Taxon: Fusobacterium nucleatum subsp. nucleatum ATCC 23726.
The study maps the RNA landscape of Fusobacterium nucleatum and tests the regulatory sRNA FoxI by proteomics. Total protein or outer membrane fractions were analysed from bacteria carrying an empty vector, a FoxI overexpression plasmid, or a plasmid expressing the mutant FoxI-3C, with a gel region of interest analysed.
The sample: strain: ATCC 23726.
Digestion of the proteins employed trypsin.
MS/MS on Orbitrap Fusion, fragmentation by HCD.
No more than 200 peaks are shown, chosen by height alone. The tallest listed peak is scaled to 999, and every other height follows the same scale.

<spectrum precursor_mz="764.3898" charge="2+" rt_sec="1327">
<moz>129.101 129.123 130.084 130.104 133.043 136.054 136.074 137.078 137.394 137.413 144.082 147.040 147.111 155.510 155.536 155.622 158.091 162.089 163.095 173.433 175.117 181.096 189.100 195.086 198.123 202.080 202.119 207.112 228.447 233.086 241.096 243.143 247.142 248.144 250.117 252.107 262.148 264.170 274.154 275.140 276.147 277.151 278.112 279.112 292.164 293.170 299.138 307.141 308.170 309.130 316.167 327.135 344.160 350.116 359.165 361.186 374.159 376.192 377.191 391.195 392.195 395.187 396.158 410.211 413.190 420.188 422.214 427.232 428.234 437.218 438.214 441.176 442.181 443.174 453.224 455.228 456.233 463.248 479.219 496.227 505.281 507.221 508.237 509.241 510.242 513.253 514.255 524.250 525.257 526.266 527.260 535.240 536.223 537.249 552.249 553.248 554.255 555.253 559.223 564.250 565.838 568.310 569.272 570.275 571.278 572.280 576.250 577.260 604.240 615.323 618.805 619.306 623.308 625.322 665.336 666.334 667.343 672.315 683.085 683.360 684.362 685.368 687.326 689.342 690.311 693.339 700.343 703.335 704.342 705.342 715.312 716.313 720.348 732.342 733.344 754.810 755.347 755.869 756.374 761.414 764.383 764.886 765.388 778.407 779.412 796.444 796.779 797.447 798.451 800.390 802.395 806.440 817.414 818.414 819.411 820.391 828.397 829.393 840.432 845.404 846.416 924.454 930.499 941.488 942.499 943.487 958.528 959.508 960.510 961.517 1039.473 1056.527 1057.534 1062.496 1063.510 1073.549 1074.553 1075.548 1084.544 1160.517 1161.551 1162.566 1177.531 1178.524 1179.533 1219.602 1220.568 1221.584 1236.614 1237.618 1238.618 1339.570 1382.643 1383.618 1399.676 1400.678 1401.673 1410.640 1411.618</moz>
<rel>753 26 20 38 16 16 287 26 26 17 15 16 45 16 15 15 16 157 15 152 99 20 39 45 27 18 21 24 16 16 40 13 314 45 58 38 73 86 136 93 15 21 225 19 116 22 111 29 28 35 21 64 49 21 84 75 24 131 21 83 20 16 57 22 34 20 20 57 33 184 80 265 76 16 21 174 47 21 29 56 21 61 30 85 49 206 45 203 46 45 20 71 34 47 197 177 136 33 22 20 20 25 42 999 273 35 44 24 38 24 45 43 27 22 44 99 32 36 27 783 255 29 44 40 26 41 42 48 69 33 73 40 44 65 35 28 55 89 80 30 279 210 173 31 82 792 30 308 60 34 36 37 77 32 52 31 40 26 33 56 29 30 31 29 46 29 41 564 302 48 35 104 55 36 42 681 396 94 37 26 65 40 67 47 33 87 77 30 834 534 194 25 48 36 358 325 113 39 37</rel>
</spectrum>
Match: KYYNYLIGHNSR
Probability correct: 99%
Modified residues: none
Elemental formula: C70H102N20O19
Calculated monoisotopic mass: 1526.7630 Da
Error: +1.3 ppm
Bonds covered: 11 of 11
Protein's organism: Fusobacterium nucleatum
Order taken from the database: none
Fragment assignments:
Y immonium: 136.07
Y immonium+i: 137.08
y1-NH3: 158.09
y1: 175.12
int(GH): 195.09
int(NS): 202.08
int(YN-CO): 250.12
int(HN): 252.11
y2: 262.15
a2: 264.17
b2-H2O: 274.15
b2-NH3: 275.14
b2-NH3+i: 276.15
int(YN): 278.11
int(YN)+i: 279.11
b2: 292.16
b2+i: 293.17
int(YY-CO): 299.14
int(IGH): 308.17
int(GHN): 309.13
int(YY): 327.14
y3-NH3: 359.17
y3: 376.19
int(NYL): 391.20
int(NYL)+i: 392.20
int(IGHN): 422.21
a3: 427.23
a3+i: 428.23
b3-H2O: 437.22
int(YYN): 441.18
int(YYN)+i: 442.18
b3: 455.23
b3+i: 456.23
y4-NH3: 496.23
y4: 513.25
y4+i: 514.26
b4-NH3: 552.25
b4: 569.27
y5: 570.28
y5+i: 571.28
y5+2i: 572.28
int(YYNY): 604.24
y10(2+): 618.81
y10(2+)+i: 619.31
y6-NH3: 666.33
y6-NH3+i: 667.34
y6: 683.36
y6+i: 684.36
y6+2i: 685.37
y11(2+): 700.34
a5: 704.34
a5+i: 705.34
b5-NH3: 715.31
b5-NH3+i: 716.31
b5: 732.34
b5+i: 733.34
prec-NH3(2+): 755.87
prec-NH3(2+)+i: 756.37
y7-NH3: 779.41
y7: 796.44
y7+i: 797.45
y7+2i: 798.45
b6-NH3: 828.40
b6-NH3+i: 829.39
b7-NH3: 941.49
y8: 959.51
y8+i: 960.51
y8+2i: 961.52
y9-NH3: 1056.53
y9-NH3+i: 1057.53
y9: 1073.55
y9+i: 1074.55
y9+2i: 1075.55
y10-NH3: 1219.60
y10: 1236.61
y10+i: 1237.62
y10+2i: 1238.62
y11-NH3: 1382.64
y11: 1399.68
y11+i: 1400.68
y11+2i: 1401.67